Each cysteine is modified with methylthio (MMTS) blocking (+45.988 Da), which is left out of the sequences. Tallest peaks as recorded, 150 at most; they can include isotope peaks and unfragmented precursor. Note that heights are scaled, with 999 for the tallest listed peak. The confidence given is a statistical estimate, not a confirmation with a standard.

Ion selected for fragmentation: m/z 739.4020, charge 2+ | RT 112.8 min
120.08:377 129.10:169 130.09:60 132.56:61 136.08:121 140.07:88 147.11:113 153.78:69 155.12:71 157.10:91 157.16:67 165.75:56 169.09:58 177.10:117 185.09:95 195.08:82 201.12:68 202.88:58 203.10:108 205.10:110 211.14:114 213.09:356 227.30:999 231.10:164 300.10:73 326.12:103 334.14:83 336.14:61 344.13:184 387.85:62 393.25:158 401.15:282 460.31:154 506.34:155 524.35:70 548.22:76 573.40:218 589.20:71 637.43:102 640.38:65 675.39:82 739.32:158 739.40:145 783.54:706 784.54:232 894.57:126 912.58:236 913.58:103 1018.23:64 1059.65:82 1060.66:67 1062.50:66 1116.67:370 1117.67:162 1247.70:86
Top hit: ETMGFEPIISILK (confidence 0.99)
Modifications: none
Chemical formula: C68H112N14O20S
Calculated mass: 1476.7898 Da
Precursor error: -0.2 ppm
Matched intensity: 62%
Neutral mass: 1476.789 Da
Residues the ladder does not order: E1-T2, P7-I8, S10-L12
Identified fragments: 120.08 imm. F, 129.10 y1-H2O, 130.09 y1-NH3, 147.11 y1, 177.10 internal GF-CO, 201.12 internal IS, 203.10 a2, 205.10 internal GF, 211.14 internal PI, 213.09 b2-H2O, 231.10 b2, 334.14 a3, 336.14 internal MGF, 344.13 b3-H2O, 401.15 b4-H2O, 460.31 y4, 524.35 internal PIISI, 548.22 b5-H2O, 573.40 y5, 637.43 internal PIISIL, 783.54 y7, 784.54 y7 M+1, 894.57 y8-H2O, 912.58 y8, 913.58 y8 M+1, 1059.65 y9, 1116.67 y10, 1117.67 y10 M+1, 1247.70 y11

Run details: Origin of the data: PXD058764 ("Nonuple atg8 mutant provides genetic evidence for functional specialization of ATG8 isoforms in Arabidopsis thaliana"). The sample was taken from Arabidopsis thaliana. Sample details: strain: Col-0; material: seedlings, 7-day-old; extract: streptavidin pull-down of biotinylated proteins, on-bead trypsin digest. Proteolytic enzyme: trypsin. How were the spectra acquired? On Orbitrap Exploris 480, using HCD.